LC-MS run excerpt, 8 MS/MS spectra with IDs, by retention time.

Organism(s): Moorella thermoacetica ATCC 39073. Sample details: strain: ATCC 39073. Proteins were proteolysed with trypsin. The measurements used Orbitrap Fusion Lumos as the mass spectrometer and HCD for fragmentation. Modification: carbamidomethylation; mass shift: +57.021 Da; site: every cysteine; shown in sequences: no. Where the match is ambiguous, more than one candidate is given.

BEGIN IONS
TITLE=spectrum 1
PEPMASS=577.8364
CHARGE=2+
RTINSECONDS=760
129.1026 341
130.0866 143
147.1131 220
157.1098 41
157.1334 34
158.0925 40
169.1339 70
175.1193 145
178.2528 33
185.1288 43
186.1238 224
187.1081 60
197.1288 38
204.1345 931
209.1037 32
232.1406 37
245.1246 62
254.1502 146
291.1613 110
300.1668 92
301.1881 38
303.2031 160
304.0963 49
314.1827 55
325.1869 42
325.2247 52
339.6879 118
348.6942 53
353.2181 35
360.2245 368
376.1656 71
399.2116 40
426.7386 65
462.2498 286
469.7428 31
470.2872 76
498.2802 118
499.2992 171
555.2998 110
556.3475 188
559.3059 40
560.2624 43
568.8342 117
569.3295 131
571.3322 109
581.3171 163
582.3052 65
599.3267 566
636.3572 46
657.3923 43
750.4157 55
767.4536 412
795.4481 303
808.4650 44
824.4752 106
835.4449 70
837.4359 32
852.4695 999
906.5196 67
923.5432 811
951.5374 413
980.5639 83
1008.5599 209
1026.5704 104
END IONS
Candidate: RQNVTPVGVGK
Estimated probability: 99%
Chemical formula: C49H87N17O15 | Calculated mass: 1153.6568 Da | Precursor error: +1.3 ppm | Residues whose order the peaks leave open: R1-N3
Peak annotations:
129.1026 y1-18
130.0866 y1-17
147.1131 y1
169.1339 int(PV-28)
186.1238 y2-18
187.1081 y2-17
197.1288 int(PV)
204.1345 y2
254.1502 int(PVG)
291.1613 b5-18^2
300.1668 b5^2
303.2031 y3
339.6879 b6-18^2
348.6942 b6^2
353.2181 int(PVGV)
360.2245 y4
399.2116 b3
426.7386 b8^2
470.2872 a4
498.2802 b4
556.3475 y6
568.8342 prec-18^2
571.3322 a5
581.3171 b5-18
582.3052 b5-17
599.3267 b5
657.3923 y7
767.4536 a7
795.4481 b7
824.4752 a8
835.4449 b8-17
852.4695 b8
923.5432 a9
951.5374 b9
980.5639 a10
1008.5599 b10

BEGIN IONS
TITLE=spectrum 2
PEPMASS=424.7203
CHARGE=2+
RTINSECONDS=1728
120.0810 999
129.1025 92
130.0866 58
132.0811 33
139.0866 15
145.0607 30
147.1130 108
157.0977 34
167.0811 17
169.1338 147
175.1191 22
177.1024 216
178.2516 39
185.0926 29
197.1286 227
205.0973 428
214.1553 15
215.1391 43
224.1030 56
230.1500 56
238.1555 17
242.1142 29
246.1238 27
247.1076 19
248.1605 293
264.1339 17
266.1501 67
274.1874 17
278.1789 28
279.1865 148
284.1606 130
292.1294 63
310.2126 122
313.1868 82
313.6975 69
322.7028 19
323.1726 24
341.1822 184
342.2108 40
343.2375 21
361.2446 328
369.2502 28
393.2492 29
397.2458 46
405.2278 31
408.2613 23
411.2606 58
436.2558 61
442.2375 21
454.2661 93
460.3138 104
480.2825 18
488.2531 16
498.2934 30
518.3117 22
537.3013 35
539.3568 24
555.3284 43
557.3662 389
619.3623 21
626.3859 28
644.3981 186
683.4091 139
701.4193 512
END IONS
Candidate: DNTLMVR
Estimated probability: 90%
Chemical formula: C34H61N11O12S | Calculated mass: 847.4222 Da | Precursor error: +4.5 ppm | Residues whose order the peaks leave open: D1-N2
Peak annotations:
175.1191 y1
274.1874 y2
405.2278 y3
518.3117 y4
619.3623 y5
Likely also present: FGSPVITK (2+), giving y1 147.1130, b2 205.0973, y2 248.1605, b3 292.1294, y3 361.2446, y4 460.3138, b5 488.2531, y5 557.3662, y6 644.3981, y7 701.4193

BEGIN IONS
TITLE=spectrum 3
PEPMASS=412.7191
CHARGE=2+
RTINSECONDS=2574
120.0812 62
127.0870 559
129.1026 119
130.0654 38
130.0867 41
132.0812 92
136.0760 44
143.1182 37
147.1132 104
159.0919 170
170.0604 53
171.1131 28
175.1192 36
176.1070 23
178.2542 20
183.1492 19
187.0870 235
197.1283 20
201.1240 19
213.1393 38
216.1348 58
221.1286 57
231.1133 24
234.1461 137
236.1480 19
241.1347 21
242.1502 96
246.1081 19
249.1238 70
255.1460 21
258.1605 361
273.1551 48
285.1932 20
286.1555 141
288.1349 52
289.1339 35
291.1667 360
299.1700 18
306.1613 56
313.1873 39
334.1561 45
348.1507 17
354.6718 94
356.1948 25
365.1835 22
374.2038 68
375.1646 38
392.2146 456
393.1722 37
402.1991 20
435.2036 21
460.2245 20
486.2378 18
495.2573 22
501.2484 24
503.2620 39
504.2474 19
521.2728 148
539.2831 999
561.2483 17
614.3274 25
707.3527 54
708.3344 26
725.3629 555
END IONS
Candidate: VWFTGSK
Estimated probability: 99%
Chemical formula: C40H57N9O10 | Calculated mass: 823.4228 Da | Precursor error: +1.0 ppm | Residues whose order the peaks leave open: none
Peak annotations:
120.0812 F immonium
129.1026 y1-18
130.0867 y1-17
147.1132 y1
159.0919 W immonium
216.1348 y2-18
221.1286 int(FT-28)
231.1133 int(FT-18)
234.1461 y2
246.1081 int(TGS)
249.1238 int(FT)
258.1605 a2
273.1551 y3-18
286.1555 b2
291.1667 y3
306.1613 int(WF-28)
334.1561 int(WF)
354.6718 y6-17^2
374.2038 y4-18
392.2146 y4
435.2036 int(WFT)
521.2728 y5-18
539.2831 y5
707.3527 y6-18
708.3344 y6-17
725.3629 y6

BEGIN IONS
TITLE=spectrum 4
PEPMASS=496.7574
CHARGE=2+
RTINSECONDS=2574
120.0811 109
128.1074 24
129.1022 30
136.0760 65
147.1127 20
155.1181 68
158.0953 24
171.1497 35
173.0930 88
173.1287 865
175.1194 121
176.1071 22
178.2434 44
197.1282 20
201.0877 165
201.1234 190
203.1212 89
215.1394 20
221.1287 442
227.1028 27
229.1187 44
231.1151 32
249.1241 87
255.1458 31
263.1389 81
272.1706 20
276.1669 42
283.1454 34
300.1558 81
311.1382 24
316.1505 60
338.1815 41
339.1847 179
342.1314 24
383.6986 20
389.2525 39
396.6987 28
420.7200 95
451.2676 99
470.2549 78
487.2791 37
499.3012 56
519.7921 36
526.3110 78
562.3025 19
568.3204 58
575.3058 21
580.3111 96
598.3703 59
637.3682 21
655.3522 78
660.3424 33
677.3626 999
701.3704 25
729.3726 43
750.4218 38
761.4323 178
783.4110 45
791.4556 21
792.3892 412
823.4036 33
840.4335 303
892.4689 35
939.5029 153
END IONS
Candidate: SIDPELYR
Estimated probability: 99%
Chemical formula: C44H69N11O15 | Calculated mass: 991.4975 Da | Precursor error: +2.8 ppm | Residues whose order the peaks leave open: S1-I2
Peak annotations:
136.0760 Y immonium
158.0953 y1-17
173.1287 a2
175.1194 y1
201.1234 b2
227.1028 int(PE)
229.1187 int(ID)
316.1505 b3
338.1815 y2
339.1847 y5^2
342.1314 int(DPE)
396.6987 y6^2
451.2676 y3
562.3025 y4-18
580.3111 y4
660.3424 y5-17
677.3626 y5
792.3892 y6
Likely also present: TFAEVVGQEHITR (3+), giving b2 249.1241, y2 276.1669, y3 389.2525, y4 526.3110, y5 655.3522, y6 783.4110, y7 840.4335, y8 939.5029

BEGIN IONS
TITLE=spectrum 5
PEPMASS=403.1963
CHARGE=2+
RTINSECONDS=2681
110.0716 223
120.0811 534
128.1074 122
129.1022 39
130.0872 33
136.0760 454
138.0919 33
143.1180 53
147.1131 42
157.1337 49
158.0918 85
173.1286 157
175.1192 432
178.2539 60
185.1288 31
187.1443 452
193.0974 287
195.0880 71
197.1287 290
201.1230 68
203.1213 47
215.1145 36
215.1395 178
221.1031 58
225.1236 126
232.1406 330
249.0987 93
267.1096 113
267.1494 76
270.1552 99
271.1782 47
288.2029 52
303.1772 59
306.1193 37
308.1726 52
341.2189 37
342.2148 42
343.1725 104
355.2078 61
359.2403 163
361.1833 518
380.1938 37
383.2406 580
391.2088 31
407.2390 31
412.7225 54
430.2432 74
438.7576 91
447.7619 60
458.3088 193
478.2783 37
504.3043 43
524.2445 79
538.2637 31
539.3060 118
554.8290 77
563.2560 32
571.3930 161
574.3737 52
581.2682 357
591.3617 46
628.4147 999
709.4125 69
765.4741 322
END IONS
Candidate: (pyro)-QLGYEGR
Estimated probability: 99%
Chemical formula: C35H52N10O12 | Calculated mass: 804.3766 Da | Precursor error: +1.8 ppm | Residues whose order the peaks leave open: Q1-L2
Peak annotations:
136.0760 Y immonium
158.0918 y1-17
175.1192 y1
197.1287 a2
215.1145 y2-17
225.1236 b2
232.1406 y2
343.1725 y3-18
361.1833 y3
524.2445 y4
563.2560 y5-18
581.2682 y5
Likely also present: VTLEHGLVAIR (3+), giving b2 201.1230, y2 288.2029, y3 359.2403, y4 458.3088, y5 571.3930, y6 628.4147, y7 765.4741

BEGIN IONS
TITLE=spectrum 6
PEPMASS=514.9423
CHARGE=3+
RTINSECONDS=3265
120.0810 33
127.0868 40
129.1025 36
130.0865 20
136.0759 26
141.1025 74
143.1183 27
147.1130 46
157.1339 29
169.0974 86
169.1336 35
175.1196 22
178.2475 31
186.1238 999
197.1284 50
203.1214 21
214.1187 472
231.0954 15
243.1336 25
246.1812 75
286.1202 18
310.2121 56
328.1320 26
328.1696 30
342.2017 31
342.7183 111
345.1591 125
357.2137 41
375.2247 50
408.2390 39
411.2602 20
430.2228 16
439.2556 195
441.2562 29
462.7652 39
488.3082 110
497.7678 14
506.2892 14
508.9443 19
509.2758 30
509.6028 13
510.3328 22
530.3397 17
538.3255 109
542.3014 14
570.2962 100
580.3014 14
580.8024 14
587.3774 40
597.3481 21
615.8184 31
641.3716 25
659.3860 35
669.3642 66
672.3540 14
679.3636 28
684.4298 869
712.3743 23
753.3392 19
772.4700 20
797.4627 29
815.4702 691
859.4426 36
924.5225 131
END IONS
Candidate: QALAEEELENLRK
Estimated probability: 90%
Chemical formula: C65H111N19O24 | Calculated mass: 1541.8049 Da | Precursor error: +0.1 ppm | Residues whose order the peaks leave open: Q1-A2, N10-R12
Peak annotations:
129.1025 y1-18
130.0865 y1-17
147.1130 y1
508.9443 prec-18^3
509.2758 prec-17^3
530.3397 y4
580.3014 y9^2
580.8024 y9^2 iso1
615.8184 y10^2
641.3716 y5-18
659.3860 y5
672.3540 y11^2
753.3392 b7-18
772.4700 y6
Likely also present: NVMPVLEVK (2+), giving b2 214.1187, y2 246.1812, b3 345.1591, y3 375.2247, y4 488.3082, y5 587.3774, y6 684.4298, y7 815.4702

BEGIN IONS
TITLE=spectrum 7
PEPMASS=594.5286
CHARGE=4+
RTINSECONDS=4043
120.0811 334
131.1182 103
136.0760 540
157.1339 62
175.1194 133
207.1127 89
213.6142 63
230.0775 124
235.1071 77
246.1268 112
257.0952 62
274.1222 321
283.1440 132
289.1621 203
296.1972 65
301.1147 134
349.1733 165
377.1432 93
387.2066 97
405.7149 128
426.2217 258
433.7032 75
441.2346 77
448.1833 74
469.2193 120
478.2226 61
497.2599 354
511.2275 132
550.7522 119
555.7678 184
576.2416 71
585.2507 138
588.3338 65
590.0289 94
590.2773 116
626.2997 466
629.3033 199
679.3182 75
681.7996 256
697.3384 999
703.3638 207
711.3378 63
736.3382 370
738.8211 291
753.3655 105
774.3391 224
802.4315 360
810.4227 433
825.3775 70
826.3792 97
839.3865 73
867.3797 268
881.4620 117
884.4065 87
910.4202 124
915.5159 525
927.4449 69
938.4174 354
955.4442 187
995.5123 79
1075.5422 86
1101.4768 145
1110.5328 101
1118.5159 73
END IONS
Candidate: QENRPAGMAYFDNALAEAHGGR
Estimated probability: 99%
Chemical formula: C100H151N33O33S | Calculated mass: 2374.0873 Da | Precursor error: -0.8 ppm | Residues whose order the peaks leave open: Q1-G7
Peak annotations:
120.0811 F immonium
136.0760 Y immonium
175.1194 y1
207.1127 int(AY-28)
213.6142 y4^2
230.0775 int(DN)
235.1071 int(AY)
289.1621 y3
301.1147 int(DNA)
349.1733 y7^2
377.1432 int(FDN)
405.7149 y8^2
426.2217 y4
433.7032 b8-18^2
441.2346 y9^2
448.1833 int(FDNA)
469.2193 b9-18^2
478.2226 b9^2
497.2599 y5
511.2275 b4-17
550.7522 b10-18^2
555.7678 y11^2
590.0289 prec-18^4
590.2773 prec-17^4
626.2997 y6
629.3033 y12^2
679.3182 b6-17
681.7996 b12-18^2
697.3384 y7
736.3382 b7-17
738.8211 b13-18^2
753.3655 b7
774.3391 b14-18^2
810.4227 y8
867.3797 b8-17
881.4620 y9
884.4065 b8
927.4449 a9
938.4174 b9-17
955.4442 b9
995.5123 y10
1101.4768 b10-17
1110.5328 y11
1118.5159 b10

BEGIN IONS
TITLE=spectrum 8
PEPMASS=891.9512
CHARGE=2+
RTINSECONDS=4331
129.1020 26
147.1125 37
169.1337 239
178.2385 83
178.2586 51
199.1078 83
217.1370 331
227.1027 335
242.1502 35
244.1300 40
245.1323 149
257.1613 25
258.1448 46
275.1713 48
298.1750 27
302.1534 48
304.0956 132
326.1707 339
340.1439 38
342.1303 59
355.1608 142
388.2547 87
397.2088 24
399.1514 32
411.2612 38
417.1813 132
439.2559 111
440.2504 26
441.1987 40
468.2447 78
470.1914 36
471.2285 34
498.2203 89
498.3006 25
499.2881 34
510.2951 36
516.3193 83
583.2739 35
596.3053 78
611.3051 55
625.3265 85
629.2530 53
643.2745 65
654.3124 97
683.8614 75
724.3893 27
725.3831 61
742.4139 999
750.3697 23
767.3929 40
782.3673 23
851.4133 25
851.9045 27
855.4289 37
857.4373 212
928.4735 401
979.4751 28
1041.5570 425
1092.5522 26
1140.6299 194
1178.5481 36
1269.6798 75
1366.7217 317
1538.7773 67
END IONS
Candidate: LMGDPEVIADPEQLQK
Estimated probability: 99%
Chemical formula: C77H127N19O27S | Calculated mass: 1781.8870 Da | Precursor error: +0.5 ppm | Residues whose order the peaks leave open: L1-M2, P11-E12
Peak annotations:
129.1020 y1-18
147.1125 y1
199.1078 int(PE-28)
217.1370 a2
227.1027 int(PE)
242.1502 int(QL)
245.1323 b2
257.1613 y2-18
258.1448 y2-17
275.1713 y2
302.1534 b3
304.0956 int(MGD)
326.1707 int(PEV)
342.1303 int(DPE)
355.1608 int(PEQ)
388.2547 y3
397.2088 int(IADP)
399.1514 int(GDPE)
417.1813 b4
439.2559 int(PEVI)
441.1987 int(DPEV)
468.2447 int(PEQL)
470.1914 int(DPEQ)
498.3006 y4-18
499.2881 y4-17
510.2951 int(PEVIA)
516.3193 y4
596.3053 int(PEQLQ)
643.2745 b6
683.8614 y12^2
724.3893 y6-18
725.3831 y6-17
742.4139 y6
855.4289 b8
857.4373 y7
928.4735 y8
1041.5570 y9
1140.6299 y10
1269.6798 y11
1366.7217 y12
1538.7773 y14